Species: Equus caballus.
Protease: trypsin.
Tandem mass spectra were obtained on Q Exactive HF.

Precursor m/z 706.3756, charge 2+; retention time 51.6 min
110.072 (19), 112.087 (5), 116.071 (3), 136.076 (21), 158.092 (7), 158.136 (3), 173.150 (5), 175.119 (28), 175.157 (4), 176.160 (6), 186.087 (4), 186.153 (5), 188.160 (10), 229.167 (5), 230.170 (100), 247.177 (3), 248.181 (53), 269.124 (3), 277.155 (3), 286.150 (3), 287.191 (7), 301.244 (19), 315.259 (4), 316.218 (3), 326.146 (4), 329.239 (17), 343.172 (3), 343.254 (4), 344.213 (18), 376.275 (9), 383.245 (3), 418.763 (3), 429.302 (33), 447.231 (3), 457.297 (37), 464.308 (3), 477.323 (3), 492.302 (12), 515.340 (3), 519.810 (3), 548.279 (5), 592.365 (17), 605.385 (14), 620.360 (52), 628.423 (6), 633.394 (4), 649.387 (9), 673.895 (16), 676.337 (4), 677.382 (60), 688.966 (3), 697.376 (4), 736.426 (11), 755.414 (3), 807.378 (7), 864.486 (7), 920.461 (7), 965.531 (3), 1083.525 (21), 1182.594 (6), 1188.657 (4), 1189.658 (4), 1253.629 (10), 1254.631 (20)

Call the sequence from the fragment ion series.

The precursor ion at m/z 706.3756 carries charge 2+, so its neutral mass is 1410.737 Da.

y ladder (C-terminus first), start = water + proton (19.018):
y1 175.119: +156.101 = R
y(n) 447.231: +272.112 = an unresolved gap
y(n) 548.279: +101.048 = T
y(n) 676.337: +128.058 = Q
y(n) 807.378: +131.041 = M
y(n) 920.461: +113.083 = L/I
y(n) 1083.525: +163.064 = Y
What is left from the last y ion to MH+: 328.22 = V with the terminal +229.16

b series (read from the N-terminus; start 1.007, a proton):
b1 329.239: +328.232 = V with the terminal +229.16
b2 492.302: +163.063 = Y
b3 605.385: +113.083 = L/I
b4 736.426: +131.041 = M
b5 864.486: +128.060 = Q
b6 965.531: +101.045 = T

These singly charged ions give only part of the sequence: [+229.1629]-VYLMQT(272.112 Da)R. Leu and Ile weigh the same, so both are written L.

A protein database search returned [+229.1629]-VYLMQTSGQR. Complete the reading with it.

272.112 Da is SGQ, whose residues add up to 272.112.
Its calculated mass is 1410.749 Da, and the precursor gives 1410.737.

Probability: 0.99
Fragment annotation: R-NH3 immonium 112.087, Y immonium 136.076, y1-NH3 158.092, y1 175.119, cleaved tag 230.170, y2-NH3 286.150, a1 301.244, b1 329.239, y3-NH3 343.172, y4 447.231, a2 464.308, b2 492.302, y5 548.279, b3 605.385, y6 676.337, precursor-H2O^2 697.376, b4 736.426, y7 807.378, b5 864.486, y8 920.461, b6 965.531, y9 1083.525